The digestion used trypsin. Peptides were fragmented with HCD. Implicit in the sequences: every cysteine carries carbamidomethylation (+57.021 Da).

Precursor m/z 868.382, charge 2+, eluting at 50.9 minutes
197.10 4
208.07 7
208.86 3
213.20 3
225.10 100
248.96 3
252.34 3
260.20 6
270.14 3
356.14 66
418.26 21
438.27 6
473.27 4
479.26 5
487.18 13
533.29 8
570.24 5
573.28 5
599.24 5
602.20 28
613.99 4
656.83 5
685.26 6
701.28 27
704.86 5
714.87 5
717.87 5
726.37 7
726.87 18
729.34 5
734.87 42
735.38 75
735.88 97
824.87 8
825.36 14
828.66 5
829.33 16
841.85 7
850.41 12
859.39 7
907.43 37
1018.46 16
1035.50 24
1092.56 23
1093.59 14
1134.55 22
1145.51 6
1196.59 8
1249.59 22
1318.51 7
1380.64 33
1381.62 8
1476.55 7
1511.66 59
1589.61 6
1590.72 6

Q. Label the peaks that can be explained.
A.
197.10 → a2
225.10 → b2
260.20 → y2
356.14 → b3
418.26 → y4
487.18 → b4
533.29 → y5
602.20 → b5
701.28 → b6
824.87 → y15++
829.33 → b7
850.41 → y8
859.39 → precursor-H2O++
907.43 → y9
1018.46 → y10-NH3
1035.50 → y10
1134.55 → y11
1249.59 → y12
1318.51 → b12
1380.64 → y13
1476.55 → b14
1511.66 → y14

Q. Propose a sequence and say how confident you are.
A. SHMMDVQGSTQ[+0.9840]DSAIK
Probability correct: 99%

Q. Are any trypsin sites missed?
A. No.

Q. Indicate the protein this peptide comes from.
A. Protein disulfide-isomerase A4 (PDIA4, P13667), residues 371 to 386.

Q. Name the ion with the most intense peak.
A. Assignment for m/z 225.10: b2, i.e. the first 2 residues (SH), charge 1+.

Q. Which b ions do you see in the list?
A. b2, b3, b4, b5, b6, b7, b12 and b14.